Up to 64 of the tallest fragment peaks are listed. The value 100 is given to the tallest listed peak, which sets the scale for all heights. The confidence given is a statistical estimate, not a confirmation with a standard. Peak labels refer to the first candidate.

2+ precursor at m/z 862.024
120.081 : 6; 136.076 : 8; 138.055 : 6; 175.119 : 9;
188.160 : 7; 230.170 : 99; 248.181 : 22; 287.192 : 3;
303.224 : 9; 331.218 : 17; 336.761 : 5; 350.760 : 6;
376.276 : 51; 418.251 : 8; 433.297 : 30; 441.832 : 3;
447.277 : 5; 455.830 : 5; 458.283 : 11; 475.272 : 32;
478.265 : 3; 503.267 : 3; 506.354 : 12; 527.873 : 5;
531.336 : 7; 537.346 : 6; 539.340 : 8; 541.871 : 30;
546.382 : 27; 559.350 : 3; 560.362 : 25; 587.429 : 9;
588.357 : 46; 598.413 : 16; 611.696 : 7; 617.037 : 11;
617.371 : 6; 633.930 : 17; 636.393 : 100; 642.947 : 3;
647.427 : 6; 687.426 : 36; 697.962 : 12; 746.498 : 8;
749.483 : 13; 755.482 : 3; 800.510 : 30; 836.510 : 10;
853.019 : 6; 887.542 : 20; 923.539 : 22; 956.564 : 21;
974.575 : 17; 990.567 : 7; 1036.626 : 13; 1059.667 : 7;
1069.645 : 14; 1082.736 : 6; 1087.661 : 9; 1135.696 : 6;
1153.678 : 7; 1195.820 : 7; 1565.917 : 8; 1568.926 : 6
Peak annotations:
376.276  y1
539.340  y2
636.393  y3
749.483  y4
836.510  y5
923.539  y6
1036.626  y7
1135.696  y8
331.218  b1
418.251  b2
475.272  b3
588.357  b4
687.426  b5
800.510  b6
887.542  b7
974.575  b8
1087.661  b9
559.350  y8-18^2
956.564  b8-18
1069.645  b9-18
303.224  a1
447.277  a3
560.362  a4
1059.667  a9
853.019  precursor-18^2
136.076  Imm-Y
230.170  intact tag
Putative IDs:
#1 (+229.16)-TSGIVLSSLPYK(+229.16)	secure, 99%
PTMs: a TMT 6/10/11-plex tag on the N-terminus and a TMT 6/10/11-plex tag on K12
Intensity explained: 65%
Backbone bonds with an ion: 11 of 11
Protein: Dedicator of cytokinesis protein 8 (DOCK8, Q8NF50)
Position in protein: 1272-1283
Protein's organism: Homo sapiens
Precursor neutral mass: 1722.033 Da
Residues whose order the peaks leave open: none

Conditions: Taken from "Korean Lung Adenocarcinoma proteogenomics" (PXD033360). The analysed material came from Homo sapiens. Sample details: material: lung tissue; clinical group: never-smoker lung adenocarcinoma without EGFR or ALK alteration; extract: tryptic peptides, high-pH reversed-phase fraction, global proteome; fraction: 22. Peptides were generated by digestion with trypsin. Precursors were fragmented using HCD; instrument: Q Exactive.